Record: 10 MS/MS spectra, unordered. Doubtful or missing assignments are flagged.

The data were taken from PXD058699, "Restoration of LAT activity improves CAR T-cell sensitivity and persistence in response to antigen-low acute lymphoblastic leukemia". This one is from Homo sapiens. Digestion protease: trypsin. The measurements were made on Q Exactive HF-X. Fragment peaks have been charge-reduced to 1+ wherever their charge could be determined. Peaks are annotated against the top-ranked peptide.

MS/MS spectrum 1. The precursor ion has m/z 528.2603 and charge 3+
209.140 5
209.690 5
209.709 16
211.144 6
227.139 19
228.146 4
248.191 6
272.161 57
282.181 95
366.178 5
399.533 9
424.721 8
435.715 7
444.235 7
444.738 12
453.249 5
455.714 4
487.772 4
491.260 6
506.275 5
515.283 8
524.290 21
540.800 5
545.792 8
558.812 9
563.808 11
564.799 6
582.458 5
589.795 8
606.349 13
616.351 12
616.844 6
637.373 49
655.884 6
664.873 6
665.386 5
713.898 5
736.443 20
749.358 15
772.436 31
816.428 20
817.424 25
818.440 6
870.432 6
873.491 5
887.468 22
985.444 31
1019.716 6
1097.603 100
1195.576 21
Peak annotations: b9-H3PO4++ = 424.721; y4 = 453.249; y9++ = 487.772; y5-H2O = 506.275; y5 = 524.290; y12++ = 616.351; y6 = 637.373; y13++ = 664.873; y7 = 736.443; b8-H3PO4 = 749.358; y8 = 873.491
Candidate: SS(ph)PSGITHVIASNAR(+6), probability 0.75; S(ph)SPSGITHVIASNAR(+6), probability 0.25
The peaks do not settle the modification site.

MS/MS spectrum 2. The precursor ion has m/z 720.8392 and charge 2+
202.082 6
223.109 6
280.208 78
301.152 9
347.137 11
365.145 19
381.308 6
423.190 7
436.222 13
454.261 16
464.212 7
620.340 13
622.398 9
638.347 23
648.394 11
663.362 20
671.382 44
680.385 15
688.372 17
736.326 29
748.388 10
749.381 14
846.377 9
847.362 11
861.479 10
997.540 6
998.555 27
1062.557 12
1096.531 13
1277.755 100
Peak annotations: a2 = 223.109; SNV internal = 301.152; b3-H2O = 347.137; b3 = 365.145; a4 = 436.222; y4-H3PO4 = 454.261; b4 = 464.212; y6-H3PO4 = 638.347; y6 = 736.326; y7-H2O = 846.377; y7-NH3 = 847.362
Candidate: YSNVIQPSS(ph)FSK(+4), probability 0.35; YSNVIQPSSFS(ph)K(+4), probability 0.35; YSNVIQPS(ph)SFSK(+4), probability 0.15
The peaks do not settle the modification site.

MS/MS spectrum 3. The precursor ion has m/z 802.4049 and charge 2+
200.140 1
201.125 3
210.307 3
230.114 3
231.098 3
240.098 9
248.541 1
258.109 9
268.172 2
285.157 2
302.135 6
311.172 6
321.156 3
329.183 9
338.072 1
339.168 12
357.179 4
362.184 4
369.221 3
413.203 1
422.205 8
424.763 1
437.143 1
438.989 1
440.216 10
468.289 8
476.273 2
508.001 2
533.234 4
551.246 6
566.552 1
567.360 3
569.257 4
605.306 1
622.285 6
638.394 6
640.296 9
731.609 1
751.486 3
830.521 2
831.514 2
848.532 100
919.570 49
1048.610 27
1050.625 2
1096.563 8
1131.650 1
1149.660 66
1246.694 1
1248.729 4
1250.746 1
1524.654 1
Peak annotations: TV internal = 201.125; TE internal = 231.098; b3-H3PO4 = 258.109; y2 = 268.172; TEA internal = 302.135; b3-H2O = 338.072; b4-H3PO4 = 357.179; y3 = 369.221; b4-H2O = 437.143; y4 = 468.289; y5 = 567.360; y6 = 638.394; y8-H2O = 830.521; y8 = 848.532; y9 = 919.570; y10 = 1048.610; y11-H2O = 1131.650; y11 = 1149.660; y12 = 1248.729
Candidate: S(ph)STVTEAPIAVVTSR(+6), probability 0.55; SS(ph)TVTEAPIAVVTSR(+6), probability 0.35; SST(ph)VTEAPIAVVTSR(+6), probability 0.05
The peaks do not settle the modification site.

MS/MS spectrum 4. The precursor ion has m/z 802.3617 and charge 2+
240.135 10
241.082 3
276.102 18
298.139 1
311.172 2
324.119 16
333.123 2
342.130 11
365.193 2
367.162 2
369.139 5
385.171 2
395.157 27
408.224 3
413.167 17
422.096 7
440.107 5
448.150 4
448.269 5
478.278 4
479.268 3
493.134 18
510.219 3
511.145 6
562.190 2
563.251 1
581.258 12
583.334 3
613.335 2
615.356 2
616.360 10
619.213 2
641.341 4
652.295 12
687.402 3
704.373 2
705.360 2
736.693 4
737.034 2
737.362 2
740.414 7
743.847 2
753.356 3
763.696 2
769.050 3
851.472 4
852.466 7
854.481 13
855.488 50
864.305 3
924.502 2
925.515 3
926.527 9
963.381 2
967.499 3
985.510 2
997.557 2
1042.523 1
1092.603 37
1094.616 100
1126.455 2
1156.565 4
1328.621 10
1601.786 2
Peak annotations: nothing assigned
Candidate: no peptide assigned

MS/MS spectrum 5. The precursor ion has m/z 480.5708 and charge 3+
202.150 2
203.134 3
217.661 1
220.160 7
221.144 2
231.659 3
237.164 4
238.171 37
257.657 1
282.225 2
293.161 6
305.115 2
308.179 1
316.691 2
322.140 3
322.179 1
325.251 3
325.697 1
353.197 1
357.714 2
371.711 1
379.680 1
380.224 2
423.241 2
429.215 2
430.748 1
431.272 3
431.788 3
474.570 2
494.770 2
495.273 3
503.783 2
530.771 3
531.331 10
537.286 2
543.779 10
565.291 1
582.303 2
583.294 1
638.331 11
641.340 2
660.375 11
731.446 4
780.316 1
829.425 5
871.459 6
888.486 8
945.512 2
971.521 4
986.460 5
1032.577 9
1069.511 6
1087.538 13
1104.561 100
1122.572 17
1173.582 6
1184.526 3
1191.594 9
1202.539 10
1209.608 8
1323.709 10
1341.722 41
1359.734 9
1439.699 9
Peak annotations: y2-H2O = 220.160; y2-NH3 = 221.144; b3++ = 231.659; y2 = 238.171; b2 = 325.251; y3 = 353.197; b5++ = 379.680; b6-H3PO4++ = 380.224; b6++ = 429.215; parent-H2O+++ = 474.570; b8-H3PO4++ = 495.273; b4-H3PO4 = 531.331; y5 = 583.294; b5-H3PO4 = 660.375; b7-H3PO4 = 888.486; b7 = 986.460; b8-H2O = 1069.511; b9-H3PO4 = 1104.561; b9-H2O = 1184.526; b10-H3PO4 = 1191.594; b9 = 1202.539; parent = 1439.699
Candidate: R(+6)R(+6)HS(ph)EVETDSK(+4), probability 0.99

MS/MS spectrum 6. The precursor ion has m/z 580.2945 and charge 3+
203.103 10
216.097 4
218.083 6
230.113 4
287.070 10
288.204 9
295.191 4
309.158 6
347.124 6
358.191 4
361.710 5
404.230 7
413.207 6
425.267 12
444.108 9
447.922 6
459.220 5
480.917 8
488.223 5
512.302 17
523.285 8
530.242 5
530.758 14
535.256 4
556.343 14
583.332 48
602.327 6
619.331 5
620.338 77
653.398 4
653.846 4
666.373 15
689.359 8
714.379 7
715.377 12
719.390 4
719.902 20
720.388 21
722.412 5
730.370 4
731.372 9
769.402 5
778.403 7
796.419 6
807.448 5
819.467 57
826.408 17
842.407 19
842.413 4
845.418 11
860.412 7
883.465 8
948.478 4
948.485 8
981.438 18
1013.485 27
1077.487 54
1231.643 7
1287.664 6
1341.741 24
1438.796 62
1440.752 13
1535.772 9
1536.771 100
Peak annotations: b2 = 203.103; y3 = 295.191; y5 = 523.285; PPTQK(+4) internal = 556.343; y6-H2O = 602.327; y6 = 620.338; y7-H3PO4 = 689.359; y14-H3PO4++ = 719.902; y9-H3PO4 = 883.465; y9 = 981.438; y13-H3PO4 = 1341.741; y14-H3PO4 = 1438.796; y14 = 1536.771
Candidate: TTPPTQK(+4)PPS(ph)PPMSGK(+4), probability 0.90

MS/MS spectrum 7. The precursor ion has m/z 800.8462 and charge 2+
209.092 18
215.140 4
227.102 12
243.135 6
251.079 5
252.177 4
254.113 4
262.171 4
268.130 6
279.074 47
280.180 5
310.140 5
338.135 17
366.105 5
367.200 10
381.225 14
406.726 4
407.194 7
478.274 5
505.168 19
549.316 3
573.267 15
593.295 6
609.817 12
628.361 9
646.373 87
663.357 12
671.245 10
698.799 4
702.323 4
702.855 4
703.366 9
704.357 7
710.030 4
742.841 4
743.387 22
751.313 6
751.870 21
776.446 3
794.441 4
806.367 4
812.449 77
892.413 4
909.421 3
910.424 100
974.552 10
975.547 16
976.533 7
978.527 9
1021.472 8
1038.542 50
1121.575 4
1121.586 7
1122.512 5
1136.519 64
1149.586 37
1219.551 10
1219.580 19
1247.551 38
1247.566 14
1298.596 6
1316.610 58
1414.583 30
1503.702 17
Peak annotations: PE-H2O internal = 209.092; PE internal = 227.102; PT(ph)-CO internal = 251.079; y2-H2O = 262.171; PT(ph) internal = 279.074; y2 = 280.180; SPT(ph) internal = 366.105; b4-H3PO4 = 367.200; y3 = 381.225; y8-H3PO4++ = 406.726; y7++ = 407.194; PT(ph)PE internal = 505.168; y5 = 549.316; b6-H3PO4 = 593.295; y6-H2O = 628.361; y6 = 646.373; y12-H2O++ = 698.799; y13-H3PO4++ = 702.323; y13++ = 751.313; y8-H3PO4 = 812.449; y8-H2O = 892.413; y8 = 910.424; y10-H3PO4 = 1038.542; y10 = 1136.519; y11-H3PO4 = 1219.551; y12-H3PO4 = 1316.610; y12 = 1414.583
Candidate: VSPT(ph)PEPS(ph)PPATEK(+4), probability 0.95

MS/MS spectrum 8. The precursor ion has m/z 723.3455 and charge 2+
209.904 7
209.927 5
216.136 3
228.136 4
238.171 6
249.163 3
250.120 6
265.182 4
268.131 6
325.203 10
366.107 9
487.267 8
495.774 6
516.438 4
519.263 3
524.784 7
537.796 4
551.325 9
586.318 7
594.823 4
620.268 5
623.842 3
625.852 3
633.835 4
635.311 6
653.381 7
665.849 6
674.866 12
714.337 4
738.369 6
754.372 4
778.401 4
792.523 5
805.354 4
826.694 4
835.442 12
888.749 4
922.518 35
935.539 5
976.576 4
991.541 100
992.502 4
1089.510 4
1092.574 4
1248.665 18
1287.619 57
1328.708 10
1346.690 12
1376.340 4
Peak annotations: a3 = 228.136; y2 = 238.171; y3 = 325.203; PTS(ph) internal = 366.107; y12-H2O++ = 635.311; y6 = 653.381; parent-H2O++ = 714.337; y9 = 922.518; y10-H3PO4 = 991.541; y10 = 1089.510; y12 = 1287.619
Candidate: SAPTS(ph)PTATNISSK(+4), probability 0.98

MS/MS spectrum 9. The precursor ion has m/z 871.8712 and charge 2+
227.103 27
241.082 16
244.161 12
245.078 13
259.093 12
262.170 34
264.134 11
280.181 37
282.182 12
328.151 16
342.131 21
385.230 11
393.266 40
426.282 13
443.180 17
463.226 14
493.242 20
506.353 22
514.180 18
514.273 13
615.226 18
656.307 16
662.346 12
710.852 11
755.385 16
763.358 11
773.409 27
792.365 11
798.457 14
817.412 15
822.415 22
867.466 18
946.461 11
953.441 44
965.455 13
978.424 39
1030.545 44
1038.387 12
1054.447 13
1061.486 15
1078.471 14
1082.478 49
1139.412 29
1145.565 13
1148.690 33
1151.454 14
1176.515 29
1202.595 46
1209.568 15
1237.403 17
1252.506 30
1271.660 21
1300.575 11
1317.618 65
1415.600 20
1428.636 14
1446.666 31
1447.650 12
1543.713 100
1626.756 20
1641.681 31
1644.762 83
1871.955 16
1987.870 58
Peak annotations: PE internal = 227.103; ED internal = 245.078; y2-H2O = 262.170; y2 = 280.181; b3 = 328.151; PED internal = 342.131; y3 = 393.266; b4 = 443.180; y4 = 506.353; PEDGD internal = 514.180; b6 = 615.226; y6 = 798.457; y7-H3PO4 = 867.466; y7 = 965.455; y8-H3PO4 = 1030.545; b10-H3PO4 = 1139.412; y9-H3PO4 = 1145.565; y10-H3PO4 = 1202.595; b10 = 1237.403; b11-H3PO4 = 1252.506; y10 = 1300.575; y11-H3PO4 = 1317.618; y11 = 1415.600; y12-H3PO4 = 1446.666; y13-H3PO4 = 1543.713; y13 = 1641.681
Candidate: TPEDGDYS(ph)YEIIEK(+4), probability 0.99

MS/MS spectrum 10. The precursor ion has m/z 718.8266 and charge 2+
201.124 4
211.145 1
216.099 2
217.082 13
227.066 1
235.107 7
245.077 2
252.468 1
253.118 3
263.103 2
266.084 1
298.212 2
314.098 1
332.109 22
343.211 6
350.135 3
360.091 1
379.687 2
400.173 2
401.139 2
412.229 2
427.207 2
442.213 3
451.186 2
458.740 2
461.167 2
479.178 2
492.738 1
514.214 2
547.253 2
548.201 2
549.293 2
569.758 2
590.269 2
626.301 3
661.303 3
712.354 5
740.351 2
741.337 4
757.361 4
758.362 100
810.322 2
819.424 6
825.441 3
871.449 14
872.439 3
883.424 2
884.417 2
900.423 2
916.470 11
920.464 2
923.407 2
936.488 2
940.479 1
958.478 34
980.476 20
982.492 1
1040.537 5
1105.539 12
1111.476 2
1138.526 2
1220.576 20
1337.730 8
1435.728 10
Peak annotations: SL internal = 201.124; LP internal = 211.145; b2 = 217.082; ED-H2O internal = 227.066; FS internal = 235.107; ED internal = 245.077; DF internal = 263.103; b3-H2O = 314.098; b3 = 332.109; DFS internal = 350.135; y6++ = 379.687; y3 = 427.207; a4 = 451.186; b4-H2O = 461.167; b4 = 479.178; b5-H2O = 548.201; y4 = 590.269; y5 = 661.303; y6-H2O = 740.351; y6-NH3 = 741.337; y6 = 758.362; y7 = 871.449; y8-H2O = 940.479; y8 = 958.478; y9 = 1105.539; y10 = 1220.576
Candidate: SEDFSLPAYMDR(+6), probability 0.99